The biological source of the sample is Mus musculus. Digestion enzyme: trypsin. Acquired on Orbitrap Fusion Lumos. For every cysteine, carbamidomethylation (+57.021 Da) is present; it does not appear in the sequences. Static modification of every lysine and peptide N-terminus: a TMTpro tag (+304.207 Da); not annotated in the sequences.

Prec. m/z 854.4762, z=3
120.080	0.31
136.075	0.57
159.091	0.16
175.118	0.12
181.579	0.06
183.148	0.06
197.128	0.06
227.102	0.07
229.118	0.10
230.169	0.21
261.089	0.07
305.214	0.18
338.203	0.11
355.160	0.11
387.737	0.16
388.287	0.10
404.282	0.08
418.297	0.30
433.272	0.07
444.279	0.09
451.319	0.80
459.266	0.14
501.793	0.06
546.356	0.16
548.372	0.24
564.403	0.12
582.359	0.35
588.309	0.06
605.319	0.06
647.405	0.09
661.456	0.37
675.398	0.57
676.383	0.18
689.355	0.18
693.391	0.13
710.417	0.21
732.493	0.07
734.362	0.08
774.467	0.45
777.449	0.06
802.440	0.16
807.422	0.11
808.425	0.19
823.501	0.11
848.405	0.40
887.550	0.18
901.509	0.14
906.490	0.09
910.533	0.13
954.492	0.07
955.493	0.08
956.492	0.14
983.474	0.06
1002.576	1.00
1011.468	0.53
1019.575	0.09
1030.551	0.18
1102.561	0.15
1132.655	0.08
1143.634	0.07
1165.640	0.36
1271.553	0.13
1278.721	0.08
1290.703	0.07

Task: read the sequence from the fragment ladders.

The precursor m/z of 854.4762 at charge 3+ translates to a neutral mass of 2560.407 Da.

Take water plus a proton (19.018) as the start and read the y series from the C-terminus:
y1 451.319: +432.301 = K(+304.21)
y2 582.359: +131.040 = M
y3 710.417: +128.058 = Q
y4 823.501: +113.084 = L/I
y5 910.533: +87.032 = S
Spacing between the final y ion and MH+: 1650.88 = residues not identified by this step

Reading from the N-terminal end, the b series starts at a proton (1.007):
b1 418.297: +417.290 = L/I with the terminal +304.21
b2 546.356: +128.059 = Q
b3 675.398: +129.042 = E
b4 774.467: +99.069 = V
b5 887.550: +113.083 = L/I
b6 1002.576: +115.026 = D
b7 1165.640: +163.064 = Y
b8 1278.721: +113.081 = L/I

The complement of y 910.533 lies 373.17 from b 1278.721: residues not identified by this step

The steps fix LQEVLDYL<373.17>SLQMK, where a mass stands for residues that they leave open. I and L are not distinguished.

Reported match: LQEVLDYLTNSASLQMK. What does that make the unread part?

373.17 Da is TNSA, whose residues add up to 373.160.
Total: 2560.407 Da calculated, 2560.407 Da from the precursor.

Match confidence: almost certain
Fragment matches: 1002.576 [b6], 451.319 [y1], 136.075 [imm Y], 675.398 [b3], 774.467 [b4], 1165.640 [b7], 582.359 [y2], 418.297 [b1], 710.417 [y3], 305.214 [tag ion], 887.550 [b5], 546.356 [b2], 693.391 [y3-NH3], 910.533 [y5], 823.501 [y4], 229.118 [int EV], 647.405 [a3], 1278.721 [b8]